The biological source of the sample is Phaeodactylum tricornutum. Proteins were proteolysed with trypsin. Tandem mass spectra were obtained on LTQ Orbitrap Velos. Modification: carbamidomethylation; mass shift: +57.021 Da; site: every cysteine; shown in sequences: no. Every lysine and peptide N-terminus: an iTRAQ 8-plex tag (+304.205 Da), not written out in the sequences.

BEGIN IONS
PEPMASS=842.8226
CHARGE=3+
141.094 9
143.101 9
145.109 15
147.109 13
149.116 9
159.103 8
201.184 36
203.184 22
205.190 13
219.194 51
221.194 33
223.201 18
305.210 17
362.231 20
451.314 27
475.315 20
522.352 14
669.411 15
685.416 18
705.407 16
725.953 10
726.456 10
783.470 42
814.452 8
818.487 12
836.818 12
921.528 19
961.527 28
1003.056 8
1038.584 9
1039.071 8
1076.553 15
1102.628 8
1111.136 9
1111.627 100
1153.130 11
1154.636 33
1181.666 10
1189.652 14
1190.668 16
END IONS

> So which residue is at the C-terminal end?
Lysine [K].

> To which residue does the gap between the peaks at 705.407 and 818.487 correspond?
The interval measures 113.080 and matches leucine or isoleucine (L/I), residue mass 113.084.

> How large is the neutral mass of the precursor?
2525.446 Da, from (m/z − 1.00728) × 3.

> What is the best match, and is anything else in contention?
GITELSKLDFEYAK, probability 99%

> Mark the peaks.
451.314 is y1, 522.352 is y2, 685.416 is y3, 814.452 is y4, 961.527 is y5, 1076.553 is y6, 1189.652 is y7, 362.231 is b1, 475.315 is b2, 705.407 is b4, 818.487 is b5, 669.411 is b7 2+, 725.953 is b8 2+, 783.470 is b9 2+, 921.528 is b11 2+, 1003.056 is b12 2+, 1038.584 is b13 2+, 836.818 is prec-H2O 3+, 305.210 is intact tag, 726.456 is b8 2+ M+1

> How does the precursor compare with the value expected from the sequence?
Computed m/z 842.8242, giving -2.0 ppm error.

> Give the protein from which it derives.
Homoserine dehydrogenase (PTTT1_LOCUS54765, A0A8J9TFZ9), residues 249 to 262.

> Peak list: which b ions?
b1, b2, b4, b5, b7, b8, b9, b11, b12 and b13.

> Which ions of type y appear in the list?
y1, y2, y3, y4, y5, y6 and y7.